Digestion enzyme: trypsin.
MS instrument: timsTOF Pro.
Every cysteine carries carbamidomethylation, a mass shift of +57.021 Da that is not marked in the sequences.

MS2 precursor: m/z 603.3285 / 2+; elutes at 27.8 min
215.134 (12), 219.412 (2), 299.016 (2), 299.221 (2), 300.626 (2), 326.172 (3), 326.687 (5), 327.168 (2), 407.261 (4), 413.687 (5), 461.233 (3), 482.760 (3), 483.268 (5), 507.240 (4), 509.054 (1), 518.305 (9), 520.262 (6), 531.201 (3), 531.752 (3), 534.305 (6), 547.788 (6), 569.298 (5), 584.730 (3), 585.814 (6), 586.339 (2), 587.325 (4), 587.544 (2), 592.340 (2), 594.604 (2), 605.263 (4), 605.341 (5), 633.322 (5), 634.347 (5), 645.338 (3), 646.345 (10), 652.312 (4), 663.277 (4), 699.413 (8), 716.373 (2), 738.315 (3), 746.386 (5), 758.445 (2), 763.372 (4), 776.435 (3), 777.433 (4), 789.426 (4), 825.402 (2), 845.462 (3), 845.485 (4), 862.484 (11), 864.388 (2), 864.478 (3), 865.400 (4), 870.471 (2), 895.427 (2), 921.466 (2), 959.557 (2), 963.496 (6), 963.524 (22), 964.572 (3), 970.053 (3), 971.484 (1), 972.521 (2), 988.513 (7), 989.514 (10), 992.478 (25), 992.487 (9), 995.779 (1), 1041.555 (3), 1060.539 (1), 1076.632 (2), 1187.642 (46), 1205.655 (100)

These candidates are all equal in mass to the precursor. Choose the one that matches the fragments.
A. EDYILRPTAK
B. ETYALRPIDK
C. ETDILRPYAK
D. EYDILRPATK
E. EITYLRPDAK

Choice E (EITYLRPDAK). The number of matched b and y ions is 1 for A, 0 for B, 1 for C, 0 for D and 7 for E.

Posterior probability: 99%
Assignments:
326.172 → b(3)-H2O
507.240 → b(4)
569.298 → y(5)-NH3
586.339 → y(5)
699.413 → y(6)
776.435 → b(6)
845.462 → y(7)-NH3
862.484 → y(7)
963.524 → y(8)
971.484 → b(8)-NH3
988.513 → b(8)
1041.555 → b(9)-H2O
1205.655 → prec